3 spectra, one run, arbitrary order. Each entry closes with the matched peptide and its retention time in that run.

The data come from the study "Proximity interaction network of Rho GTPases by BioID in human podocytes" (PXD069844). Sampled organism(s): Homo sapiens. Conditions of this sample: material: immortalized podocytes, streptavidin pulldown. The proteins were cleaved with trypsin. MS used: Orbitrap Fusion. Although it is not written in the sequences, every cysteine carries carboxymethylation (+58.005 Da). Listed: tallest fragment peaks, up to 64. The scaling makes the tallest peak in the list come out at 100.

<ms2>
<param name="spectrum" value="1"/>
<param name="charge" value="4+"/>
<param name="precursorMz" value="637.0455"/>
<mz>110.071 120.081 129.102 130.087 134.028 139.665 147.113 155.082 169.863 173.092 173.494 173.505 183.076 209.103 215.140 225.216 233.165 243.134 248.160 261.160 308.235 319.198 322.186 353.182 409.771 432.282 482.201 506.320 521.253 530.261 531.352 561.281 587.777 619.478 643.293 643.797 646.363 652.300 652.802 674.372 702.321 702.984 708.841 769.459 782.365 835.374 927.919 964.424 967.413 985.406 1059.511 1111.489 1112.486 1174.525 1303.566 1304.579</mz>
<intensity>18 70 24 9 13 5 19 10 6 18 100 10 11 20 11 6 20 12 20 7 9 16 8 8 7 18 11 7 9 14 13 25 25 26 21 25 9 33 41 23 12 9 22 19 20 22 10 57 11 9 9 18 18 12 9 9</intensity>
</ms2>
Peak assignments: {"147.113": "y1", "248.160": "y2", "319.198": "y3", "432.282": "y4", "531.352": "y5", "769.459": "y7", "1059.511": "y9", "530.261": "y9++", "1174.525": "y10", "587.777": "y10++", "1303.566": "y11", "652.300": "y11++", "708.841": "y12++", "782.365": "y13++", "129.102": "y1-H2O", "130.087": "y1-NH3", "521.253": "y9-H2O++", "643.293": "y11-H2O++", "183.076": "b2-H2O", "353.182": "b4-H2O", "561.281": "b6-H2O", "674.372": "b7-H2O", "835.374": "b8-H2O", "964.424": "b9-H2O", "1111.489": "b10-H2O", "173.092": "a2", "209.103": "int AH", "215.140": "int IE-CO", "233.165": "int FI-CO", "243.134": "int IE", "261.160": "int FI", "322.186": "int LAH", "110.071": "immonium H", "120.081": "immonium F", "643.797": "y11-H2O++ isotope", "652.802": "y11++ isotope", "1112.486": "b10-H2O isotope", "1304.579": "y11 isotope"}
Leading candidate: EAGLAHLCEFIEDCEHTVLATK
Reliability: secure
Retention time: 140.8 min

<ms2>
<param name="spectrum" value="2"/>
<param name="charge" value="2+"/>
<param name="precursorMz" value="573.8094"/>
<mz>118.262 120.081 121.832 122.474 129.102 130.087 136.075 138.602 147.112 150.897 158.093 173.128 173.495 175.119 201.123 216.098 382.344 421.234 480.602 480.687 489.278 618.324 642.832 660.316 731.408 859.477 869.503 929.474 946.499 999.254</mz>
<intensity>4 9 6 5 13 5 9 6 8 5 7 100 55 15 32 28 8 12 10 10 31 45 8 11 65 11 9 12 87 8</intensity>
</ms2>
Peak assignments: {"175.119": "y1", "489.278": "y4", "618.324": "y5", "731.408": "y6", "859.477": "y7", "946.499": "y8", "201.123": "b2", "158.093": "y1-NH3", "421.234": "y7-H2O++", "929.474": "y8-NH3", "173.128": "a2", "216.098": "int SQ"}
Leading candidate: SISQLESLNR
Reliability: secure
Retention time: 73.0 min

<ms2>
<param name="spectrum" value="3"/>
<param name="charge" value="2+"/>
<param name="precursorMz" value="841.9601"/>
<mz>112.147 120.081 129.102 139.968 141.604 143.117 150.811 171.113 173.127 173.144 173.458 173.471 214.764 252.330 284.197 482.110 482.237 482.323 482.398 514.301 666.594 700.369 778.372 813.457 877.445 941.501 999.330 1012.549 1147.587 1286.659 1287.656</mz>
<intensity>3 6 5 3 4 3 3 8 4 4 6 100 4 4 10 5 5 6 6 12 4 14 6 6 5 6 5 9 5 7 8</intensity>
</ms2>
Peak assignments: {"514.301": "y4", "700.369": "y6", "813.457": "y7", "941.501": "y8", "1012.549": "y9", "1286.659": "y11", "171.113": "b2", "284.197": "b3", "143.117": "a2", "1287.656": "y11 isotope"}
Leading candidate: AVLICLAQLGEPELR
Reliability: secure
Retention time: 136.5 min